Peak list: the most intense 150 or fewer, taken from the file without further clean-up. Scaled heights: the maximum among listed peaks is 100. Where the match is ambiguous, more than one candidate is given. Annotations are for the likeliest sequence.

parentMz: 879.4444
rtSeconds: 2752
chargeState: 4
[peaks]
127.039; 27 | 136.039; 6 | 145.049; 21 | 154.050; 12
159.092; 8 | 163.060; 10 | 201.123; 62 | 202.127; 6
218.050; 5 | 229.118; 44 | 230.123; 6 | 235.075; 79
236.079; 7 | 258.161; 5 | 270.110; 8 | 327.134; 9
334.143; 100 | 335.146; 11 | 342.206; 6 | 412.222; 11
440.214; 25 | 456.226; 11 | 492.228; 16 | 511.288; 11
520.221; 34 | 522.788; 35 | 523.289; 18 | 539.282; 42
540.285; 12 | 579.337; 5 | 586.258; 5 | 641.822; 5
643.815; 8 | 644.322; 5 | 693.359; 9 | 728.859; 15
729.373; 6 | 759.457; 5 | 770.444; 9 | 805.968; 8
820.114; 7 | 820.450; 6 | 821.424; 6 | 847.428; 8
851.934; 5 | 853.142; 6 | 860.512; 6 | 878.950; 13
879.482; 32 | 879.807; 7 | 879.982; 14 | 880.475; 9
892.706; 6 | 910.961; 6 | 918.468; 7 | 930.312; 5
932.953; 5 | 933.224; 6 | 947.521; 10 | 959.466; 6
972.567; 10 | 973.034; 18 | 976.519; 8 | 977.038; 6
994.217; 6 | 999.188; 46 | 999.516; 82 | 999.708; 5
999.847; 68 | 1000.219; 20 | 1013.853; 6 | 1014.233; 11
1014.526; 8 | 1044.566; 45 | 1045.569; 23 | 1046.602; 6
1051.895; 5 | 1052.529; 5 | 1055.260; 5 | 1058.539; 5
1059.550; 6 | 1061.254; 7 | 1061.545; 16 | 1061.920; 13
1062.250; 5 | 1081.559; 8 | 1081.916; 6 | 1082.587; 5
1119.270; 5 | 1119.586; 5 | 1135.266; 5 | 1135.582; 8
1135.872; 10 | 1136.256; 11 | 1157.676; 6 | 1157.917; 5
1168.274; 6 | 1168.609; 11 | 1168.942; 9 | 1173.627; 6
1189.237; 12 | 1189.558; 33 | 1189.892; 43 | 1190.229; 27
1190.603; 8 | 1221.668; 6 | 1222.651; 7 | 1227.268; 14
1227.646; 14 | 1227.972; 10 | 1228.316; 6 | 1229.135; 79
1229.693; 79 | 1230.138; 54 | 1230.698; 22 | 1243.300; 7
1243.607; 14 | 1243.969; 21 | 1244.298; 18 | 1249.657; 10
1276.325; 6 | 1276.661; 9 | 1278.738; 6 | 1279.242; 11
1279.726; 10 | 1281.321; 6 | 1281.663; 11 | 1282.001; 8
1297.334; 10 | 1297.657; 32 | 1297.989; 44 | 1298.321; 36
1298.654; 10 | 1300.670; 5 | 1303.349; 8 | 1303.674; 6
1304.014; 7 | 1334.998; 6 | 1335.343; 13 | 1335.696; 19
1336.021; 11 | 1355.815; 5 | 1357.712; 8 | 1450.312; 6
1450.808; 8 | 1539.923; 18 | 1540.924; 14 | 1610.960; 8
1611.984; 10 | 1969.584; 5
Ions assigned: y8 (947.52); y9 +P (1044.57); y9++ (522.79); y23++ (1229.14); y29+++ (999.19); b2 +SM[Oxidation] (235.08); b3 +V (334.14); b4 +W (520.22); b4-CH4SO (456.23); a4 (492.23); internal PGD (270.11); internal PGDGL (440.21); internal PGDGLV (539.28); imm. W (159.09); b2 isotope (236.08); b3 isotope (335.15); y9++ isotope (523.29); internal PGDGLV isotope (540.29); y29+++ isotope (999.52); y29+++ 2nd isotope (999.85); y9 isotope (1045.57)
Peptide call: SM[Oxidation]VWPGDGLVPDTAEPHVAPSPTLPSTEDVIRK (prob. 60%)
Observed mass: 3513.748 Da

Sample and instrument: organism=Homo sapiens. Digestion was done with trypsin. MS/MS fragmentation: HCD.